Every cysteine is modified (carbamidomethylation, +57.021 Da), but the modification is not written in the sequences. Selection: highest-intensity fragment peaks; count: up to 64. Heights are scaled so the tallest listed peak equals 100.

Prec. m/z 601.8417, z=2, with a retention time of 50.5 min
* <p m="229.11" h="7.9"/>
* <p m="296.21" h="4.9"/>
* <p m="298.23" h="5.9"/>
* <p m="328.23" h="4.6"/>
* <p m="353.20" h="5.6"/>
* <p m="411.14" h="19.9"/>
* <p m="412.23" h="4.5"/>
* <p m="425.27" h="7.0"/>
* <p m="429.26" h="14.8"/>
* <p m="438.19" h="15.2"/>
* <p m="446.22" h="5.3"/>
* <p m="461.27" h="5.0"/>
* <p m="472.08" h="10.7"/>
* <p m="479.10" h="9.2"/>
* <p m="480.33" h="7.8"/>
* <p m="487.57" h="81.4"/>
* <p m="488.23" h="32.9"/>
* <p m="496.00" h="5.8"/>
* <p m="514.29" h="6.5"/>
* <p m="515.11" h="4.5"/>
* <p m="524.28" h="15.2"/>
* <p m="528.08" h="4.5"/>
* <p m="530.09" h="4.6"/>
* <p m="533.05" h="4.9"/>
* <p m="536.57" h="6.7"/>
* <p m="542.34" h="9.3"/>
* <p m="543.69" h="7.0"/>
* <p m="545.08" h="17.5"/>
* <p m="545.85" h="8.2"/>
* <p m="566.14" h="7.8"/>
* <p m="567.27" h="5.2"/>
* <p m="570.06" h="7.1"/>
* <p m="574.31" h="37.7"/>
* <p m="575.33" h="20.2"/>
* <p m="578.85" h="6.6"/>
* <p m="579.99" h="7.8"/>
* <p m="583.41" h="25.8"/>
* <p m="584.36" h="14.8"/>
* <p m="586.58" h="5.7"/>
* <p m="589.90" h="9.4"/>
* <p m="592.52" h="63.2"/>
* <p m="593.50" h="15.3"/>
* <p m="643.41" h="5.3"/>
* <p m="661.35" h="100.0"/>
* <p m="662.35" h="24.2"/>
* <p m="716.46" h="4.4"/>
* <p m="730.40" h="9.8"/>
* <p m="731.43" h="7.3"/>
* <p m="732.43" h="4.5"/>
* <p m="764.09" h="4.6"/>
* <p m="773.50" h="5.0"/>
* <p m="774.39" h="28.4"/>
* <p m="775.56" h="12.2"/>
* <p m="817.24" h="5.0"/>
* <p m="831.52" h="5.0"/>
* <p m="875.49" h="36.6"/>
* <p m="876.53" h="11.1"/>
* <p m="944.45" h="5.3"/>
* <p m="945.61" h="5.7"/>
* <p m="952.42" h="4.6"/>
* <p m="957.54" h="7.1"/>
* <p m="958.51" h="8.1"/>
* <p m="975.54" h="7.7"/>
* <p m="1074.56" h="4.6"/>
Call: LDVTISSPSRK
Posterior probability: 99%
Also possible: -
Modified residues: none; Precursor mass error: +1.8 ppm; Bond coverage: 6 of 10; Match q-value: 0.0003; Protein: Filamin B (FLNB, A0A8C0PEU4); Stretches of unproven order: L1-D2, P8-K11
Interpreted peaks:
* <p m="229.11" h="7.9"/> b2
* <p m="296.21" h="4.9"/> unassigned
* <p m="298.23" h="5.9"/> unassigned
* <p m="328.23" h="4.6"/> b3
* <p m="353.20" h="5.6"/> unassigned
* <p m="411.14" h="19.9"/> b4-H2O
* <p m="412.23" h="4.5"/> unassigned
* <p m="425.27" h="7.0"/> unassigned
* <p m="429.26" h="14.8"/> b4
* <p m="438.19" h="15.2"/> y8++
* <p m="446.22" h="5.3"/> unassigned
* <p m="461.27" h="5.0"/> unassigned
* <p m="472.08" h="10.7"/> unassigned
* <p m="479.10" h="9.2"/> unassigned
* <p m="480.33" h="7.8"/> unassigned
* <p m="487.57" h="81.4"/> y9++
* <p m="488.23" h="32.9"/> unassigned
* <p m="496.00" h="5.8"/> unassigned
* <p m="514.29" h="6.5"/> a5
* <p m="515.11" h="4.5"/> unassigned
* <p m="524.28" h="15.2"/> b5-H2O
* <p m="528.08" h="4.5"/> unassigned
* <p m="530.09" h="4.6"/> unassigned
* <p m="533.05" h="4.9"/> unassigned
* <p m="536.57" h="6.7"/> unassigned
* <p m="542.34" h="9.3"/> b5
* <p m="543.69" h="7.0"/> unassigned
* <p m="545.08" h="17.5"/> unassigned
* <p m="545.85" h="8.2"/> unassigned
* <p m="566.14" h="7.8"/> unassigned
* <p m="567.27" h="5.2"/> unassigned
* <p m="570.06" h="7.1"/> unassigned
* <p m="574.31" h="37.7"/> y5
* <p m="575.33" h="20.2"/> unassigned
* <p m="578.85" h="6.6"/> unassigned
* <p m="579.99" h="7.8"/> unassigned
* <p m="583.41" h="25.8"/> unassigned
* <p m="584.36" h="14.8"/> unassigned
* <p m="586.58" h="5.7"/> unassigned
* <p m="589.90" h="9.4"/> unassigned
* <p m="592.52" h="63.2"/> precursor-H2O++
* <p m="593.50" h="15.3"/> unassigned
* <p m="643.41" h="5.3"/> y6-H2O
* <p m="661.35" h="100.0"/> y6
* <p m="662.35" h="24.2"/> y6 isotope
* <p m="716.46" h="4.4"/> b7
* <p m="730.40" h="9.8"/> unassigned
* <p m="731.43" h="7.3"/> unassigned
* <p m="732.43" h="4.5"/> unassigned
* <p m="764.09" h="4.6"/> unassigned
* <p m="773.50" h="5.0"/> unassigned
* <p m="774.39" h="28.4"/> y7
* <p m="775.56" h="12.2"/> y7 isotope
* <p m="817.24" h="5.0"/> unassigned
* <p m="831.52" h="5.0"/> unassigned
* <p m="875.49" h="36.6"/> y8
* <p m="876.53" h="11.1"/> y8 isotope
* <p m="944.45" h="5.3"/> unassigned
* <p m="945.61" h="5.7"/> unassigned
* <p m="952.42" h="4.6"/> unassigned
* <p m="957.54" h="7.1"/> y9-NH3
* <p m="958.51" h="8.1"/> unassigned
* <p m="975.54" h="7.7"/> unassigned
* <p m="1074.56" h="4.6"/> unassigned

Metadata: The sample was prepared from Canis lupus familiaris. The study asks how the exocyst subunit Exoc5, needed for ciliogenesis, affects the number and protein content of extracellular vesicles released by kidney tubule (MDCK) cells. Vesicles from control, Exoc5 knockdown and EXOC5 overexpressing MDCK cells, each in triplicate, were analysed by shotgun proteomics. Sample details: strain: MDCK; material: extracellular vesicles from conditioned medium; medium: MEM with 5% exosome-depleted FBS; extract: ultracentrifugation pellet, tryptic digest. Digestion was done with trypsin. Spectra from LTQ Orbitrap Elite. Fragment m/z values are accurate only to about 0.5.